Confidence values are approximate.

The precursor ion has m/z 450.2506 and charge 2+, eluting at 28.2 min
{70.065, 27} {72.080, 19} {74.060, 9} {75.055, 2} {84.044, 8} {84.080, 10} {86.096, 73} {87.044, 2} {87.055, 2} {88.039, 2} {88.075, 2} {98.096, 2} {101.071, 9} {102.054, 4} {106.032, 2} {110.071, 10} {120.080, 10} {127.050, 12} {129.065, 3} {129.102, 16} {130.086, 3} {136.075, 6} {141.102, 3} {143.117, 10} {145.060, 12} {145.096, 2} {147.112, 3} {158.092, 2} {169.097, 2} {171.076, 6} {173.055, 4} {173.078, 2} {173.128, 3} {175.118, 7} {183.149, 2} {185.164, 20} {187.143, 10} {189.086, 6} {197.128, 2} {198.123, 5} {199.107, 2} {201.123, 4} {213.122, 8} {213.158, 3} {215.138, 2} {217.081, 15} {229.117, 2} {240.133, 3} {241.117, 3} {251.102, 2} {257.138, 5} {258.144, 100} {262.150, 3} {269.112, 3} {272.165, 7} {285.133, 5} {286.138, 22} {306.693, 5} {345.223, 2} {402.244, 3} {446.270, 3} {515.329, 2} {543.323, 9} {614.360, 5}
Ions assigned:
| m/z | ion |
|---|---|
| 175.118 | y_1 +R |
| 345.223 | y_3 +GI |
| 446.270 | y_4 +T |
| 543.323 | y_5 +P |
| 272.165 | y_5++ |
| 614.360 | y_6 +A |
| 173.055 | b_1 +(+57.02)-D |
| 286.138 | b_2 +L |
| 158.092 | y_1-NH3 |
| 145.060 | a_1 |
| 258.144 | a_2 |
| 141.102 | internal-AP-CO |
| 169.097 | internal-AP |
| 199.107 | internal-PT |
| 70.065 | imm P |
| 74.060 | imm T |
| 86.096 | imm L/I |
| 88.039 | imm D |
Best candidate: (+57.02)-DLAPTGIR
Confidence: leaning, 70%
Competing matches: something unlisted, doubtful, 30%

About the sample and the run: Recorded for this sample: genotype: wild type. Proteolytic enzyme: trypsin. Which fragmentation method? HCD.